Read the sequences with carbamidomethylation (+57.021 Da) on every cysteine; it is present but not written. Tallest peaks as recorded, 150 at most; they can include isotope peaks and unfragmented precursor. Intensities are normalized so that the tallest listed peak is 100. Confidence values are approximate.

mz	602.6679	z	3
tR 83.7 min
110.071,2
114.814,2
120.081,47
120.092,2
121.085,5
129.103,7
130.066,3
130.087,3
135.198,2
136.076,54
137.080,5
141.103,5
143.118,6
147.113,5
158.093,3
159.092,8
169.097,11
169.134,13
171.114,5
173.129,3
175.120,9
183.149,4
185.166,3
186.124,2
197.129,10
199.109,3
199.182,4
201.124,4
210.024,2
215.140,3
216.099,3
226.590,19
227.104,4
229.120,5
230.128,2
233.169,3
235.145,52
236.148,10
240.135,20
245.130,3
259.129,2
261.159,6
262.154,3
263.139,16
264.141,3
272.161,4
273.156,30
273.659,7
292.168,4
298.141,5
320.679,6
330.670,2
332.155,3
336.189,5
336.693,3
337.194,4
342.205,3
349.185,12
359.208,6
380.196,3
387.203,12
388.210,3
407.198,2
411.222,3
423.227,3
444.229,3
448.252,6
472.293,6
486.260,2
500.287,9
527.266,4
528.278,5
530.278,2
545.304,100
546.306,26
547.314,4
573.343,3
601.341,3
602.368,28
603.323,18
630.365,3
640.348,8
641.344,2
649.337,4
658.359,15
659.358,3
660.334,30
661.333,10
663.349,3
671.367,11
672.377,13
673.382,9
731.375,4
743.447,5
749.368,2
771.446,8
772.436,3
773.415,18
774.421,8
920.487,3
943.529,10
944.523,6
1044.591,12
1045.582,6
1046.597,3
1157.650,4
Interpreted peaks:
* 120.08 = immonium F
* 121.09 = immonium F isotope
* 136.08 = immonium Y
* 137.08 = immonium Y isotope
* 141.10 = internal-PA-CO
* 143.12 = internal-GL-CO
* 158.09 = y1-NH3+
* 169.10 = internal-PA
* 169.13 = internal-VP-CO
* 171.11 = internal-GL
* 175.12 = y1+
* 197.13 = internal-VP
* 201.12 = internal-LD-CO
* 215.14 = internal-LT
* 229.12 = internal-LD
* 235.15 = a2+
* 236.15 = a2+ isotope
* 240.14 = internal-PAA
* 245.13 = b2-H2O+
* 261.16 = internal-FL
* 262.15 = y2+
* 263.14 = b2+
* 264.14 = b2+ isotope
* 272.16 = internal-LTG
* 273.16 = y5++
* 273.66 = y5++ isotope
* 330.67 = y6++
* 332.16 = y3-NH3+
* 342.21 = internal-LLD
* 349.19 = y3+
* 387.20 = internal-PAAF
* 388.21 = internal-PAAF isotope
* 448.25 = y4+
* 500.29 = internal-PAAFL
* 528.28 = y5-NH3+
* 545.30 = y5+
* 546.31 = y5+ isotope
* 547.31 = y5+ 2nd isotope
* 649.34 = b6+
* 660.33 = y6+
* 661.33 = y6+ isotope
* 772.44 = y15++
* 773.42 = y7+
* 774.42 = y7+ isotope
* 920.49 = b9+
* 943.53 = y9+
* 1044.59 = y10+
* 1157.65 = y11+
Peptide: YVPAAFLTGLLDPVSSR
Confidence in the match: 99%
Modifications: none | Calculated monoisotopic mass: 1804.9723 Da | Precursor error: +5.3 ppm | Matched intensity: 67% | Cleavages seen: 12 of 16 | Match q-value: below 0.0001 | Neutral mass: 1804.982 Da

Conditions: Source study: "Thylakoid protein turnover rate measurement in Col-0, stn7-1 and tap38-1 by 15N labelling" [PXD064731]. Sample organism: Arabidopsis thaliana. Conditions of this sample: strain: Col-0; genotype: wild type; treatment: 15N metabolic labelling. The digestion used trypsin. Instrument and fragmentation method: Orbitrap Exploris 240, HCD.